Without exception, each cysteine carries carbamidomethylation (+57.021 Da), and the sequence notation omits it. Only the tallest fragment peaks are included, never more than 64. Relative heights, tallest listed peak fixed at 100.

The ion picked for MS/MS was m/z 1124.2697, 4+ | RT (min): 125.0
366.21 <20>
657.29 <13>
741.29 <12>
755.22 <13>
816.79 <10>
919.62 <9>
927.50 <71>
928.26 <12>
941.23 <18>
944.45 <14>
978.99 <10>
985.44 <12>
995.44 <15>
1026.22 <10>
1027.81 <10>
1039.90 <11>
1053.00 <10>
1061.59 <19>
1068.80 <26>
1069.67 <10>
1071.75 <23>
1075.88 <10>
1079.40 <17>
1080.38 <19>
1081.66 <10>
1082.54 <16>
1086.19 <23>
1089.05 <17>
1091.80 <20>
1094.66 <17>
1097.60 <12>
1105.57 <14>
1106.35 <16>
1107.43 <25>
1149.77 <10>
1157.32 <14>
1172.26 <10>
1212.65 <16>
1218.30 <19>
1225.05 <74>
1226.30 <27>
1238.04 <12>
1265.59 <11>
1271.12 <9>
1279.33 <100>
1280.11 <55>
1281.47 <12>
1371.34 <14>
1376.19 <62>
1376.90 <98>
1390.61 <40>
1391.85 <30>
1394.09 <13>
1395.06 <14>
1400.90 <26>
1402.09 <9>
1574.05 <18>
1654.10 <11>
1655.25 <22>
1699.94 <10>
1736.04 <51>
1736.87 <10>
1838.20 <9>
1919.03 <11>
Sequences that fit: none found

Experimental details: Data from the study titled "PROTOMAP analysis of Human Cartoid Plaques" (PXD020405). Derived from Homo sapiens. Sample conditions: material: carotid atherosclerotic plaque tissue; clinical group: carotid atherosclerosis; method: SDS-PAGE in-gel tryptic digest, label-free LC-MS/MS; fraction: gel band 2. Peptides were produced with trypsin as the protease. MS/MS fragmentation: CID. The fragment scans are low resolution (about ±0.5 m/z).